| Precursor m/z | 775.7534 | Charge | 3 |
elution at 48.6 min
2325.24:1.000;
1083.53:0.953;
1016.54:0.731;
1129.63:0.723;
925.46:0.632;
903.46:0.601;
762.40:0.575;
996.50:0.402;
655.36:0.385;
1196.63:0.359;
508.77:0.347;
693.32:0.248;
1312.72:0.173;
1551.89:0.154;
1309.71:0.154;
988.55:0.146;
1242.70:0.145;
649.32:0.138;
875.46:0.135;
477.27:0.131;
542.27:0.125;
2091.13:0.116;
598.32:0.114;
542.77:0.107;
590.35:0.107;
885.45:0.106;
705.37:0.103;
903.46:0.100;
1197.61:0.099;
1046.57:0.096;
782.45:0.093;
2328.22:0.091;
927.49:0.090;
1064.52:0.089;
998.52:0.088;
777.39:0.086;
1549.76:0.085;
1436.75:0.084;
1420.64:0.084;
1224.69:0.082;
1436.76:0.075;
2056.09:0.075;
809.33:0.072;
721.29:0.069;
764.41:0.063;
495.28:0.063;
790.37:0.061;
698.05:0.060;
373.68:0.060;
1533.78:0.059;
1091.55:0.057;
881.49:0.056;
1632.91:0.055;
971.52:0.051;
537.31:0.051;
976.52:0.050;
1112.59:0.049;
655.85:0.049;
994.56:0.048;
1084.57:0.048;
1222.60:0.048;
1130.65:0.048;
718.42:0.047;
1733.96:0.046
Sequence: SFDKNTPIIIISAYGDISDKK
Estimated confidence: weak, 50%
Other candidates: SFDKNTPIIIISAYGDLSDKK (weak, 50%)
I/L variants: identical fragment masses.
Measured neutral mass: 2324.238 Da
Labelled peaks (best match):
m/z 477.27: y4
m/z 590.35: y5
m/z 705.37: y6
m/z 762.40: y7
m/z 925.46: y8
m/z 996.50: y9
m/z 1083.53: y10
m/z 542.27: y10^2+
m/z 1196.63: y11
m/z 1309.71: y12
m/z 655.36: y12^2+
m/z 1632.91: y15
m/z 1733.96: y16
m/z 988.55: y18^2+
m/z 2091.13: y19
m/z 693.32: b6
m/z 790.37: b7
m/z 903.46: b8
m/z 1016.54: b9
m/z 508.77: b9^2+
m/z 1129.63: b10
m/z 1242.70: b11
m/z 885.45: b8-18
m/z 998.52: b9-18
m/z 1112.59: b10-17
m/z 1224.69: b11-18
m/z 1312.72: b12-17
m/z 875.46: a8
m/z 2325.24: prec

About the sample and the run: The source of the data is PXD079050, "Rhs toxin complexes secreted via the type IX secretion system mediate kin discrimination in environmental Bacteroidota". The analysed material came from Chryseobacterium nematophagum. Sample conditions: material: culture supernatant (secreted proteins); genotype: wild type; time: overnight culture; extract: TCA precipitation. The sample was digested using trypsin. The experiment used timsTOF HT as its mass spectrometer.